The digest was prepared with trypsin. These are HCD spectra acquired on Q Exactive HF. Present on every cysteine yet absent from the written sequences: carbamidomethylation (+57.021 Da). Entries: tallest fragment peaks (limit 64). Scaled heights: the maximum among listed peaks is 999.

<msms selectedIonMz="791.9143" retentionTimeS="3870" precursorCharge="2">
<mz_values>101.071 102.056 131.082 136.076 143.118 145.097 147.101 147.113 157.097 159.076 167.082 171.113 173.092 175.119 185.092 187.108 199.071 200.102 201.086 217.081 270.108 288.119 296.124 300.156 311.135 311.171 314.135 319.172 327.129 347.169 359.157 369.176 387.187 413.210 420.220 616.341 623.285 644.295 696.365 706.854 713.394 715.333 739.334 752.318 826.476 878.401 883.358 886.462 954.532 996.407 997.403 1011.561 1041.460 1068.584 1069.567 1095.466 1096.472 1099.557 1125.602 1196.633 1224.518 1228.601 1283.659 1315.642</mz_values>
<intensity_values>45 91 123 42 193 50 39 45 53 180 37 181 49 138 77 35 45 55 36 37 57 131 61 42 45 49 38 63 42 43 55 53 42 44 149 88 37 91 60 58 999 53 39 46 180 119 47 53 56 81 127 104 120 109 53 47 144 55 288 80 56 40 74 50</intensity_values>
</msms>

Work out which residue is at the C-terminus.
Arginine [R].

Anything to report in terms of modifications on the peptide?
No modifications to list.

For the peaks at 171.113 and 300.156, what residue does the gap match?
Gap 129.043: glutamate (E), residue mass 129.043.

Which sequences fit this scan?
GLESAGGGQLPPVTSGR (0.99)

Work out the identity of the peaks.
713.39: y7
1125.60: y12
143.12: a2
171.11: b2
159.08: internal SA
826.48: y8
420.22: y4
175.12: y1
288.12: internal ESA
131.08: internal SA-CO
1068.58: y11
1011.56: y10
102.06: imm. E
616.34: y6
1196.63: y13
1283.66: y14
319.17: y3
696.37: y7-NH3
706.85: y15++
270.11: internal ESA-H2O
954.53: y9
369.18: b4-H2O
101.07: imm. Q
199.07: internal ES-H2O
387.19: b4
300.16: b3
739.33: b9-H2O
217.08: internal ES

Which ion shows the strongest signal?
The peak at m/z 713.394 is y7: the last 7 residues (PPVTSGR), charge 1+.

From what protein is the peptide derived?
PF6 protein (CHLRE_10g434400v5, Q9ATK5), residues 2216 to 2232.

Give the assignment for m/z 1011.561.
mz=1011.561; ion=y10; description=the last 10 residues (GQLPPVTSGR), charge 1+